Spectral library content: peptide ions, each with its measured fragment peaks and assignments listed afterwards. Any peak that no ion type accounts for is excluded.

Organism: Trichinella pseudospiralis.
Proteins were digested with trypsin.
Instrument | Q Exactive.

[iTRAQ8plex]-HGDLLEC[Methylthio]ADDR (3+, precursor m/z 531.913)
102.055 <8> <immonium E>
110.071 <48> <immonium H>
158.092 <8> <y1-NH3+>
175.118 <35> <y1+>
221.635 <21> <b1++>
250.147 <10> <b2++>
273.118 <6> <y2-NH3+>
290.144 <38> <y2+>
298.654 <11> <b3-H2O++>
307.659 <100> <b3++>
364.200 <11> <b4++>
442.262 <7> <b1+>
614.311 <22> <b3+>
625.204 <11> <y5+>
727.397 <5> <b4+>
754.243 <15> <y6+>
867.331 <6> <y7+>
Conf.: secure, 99%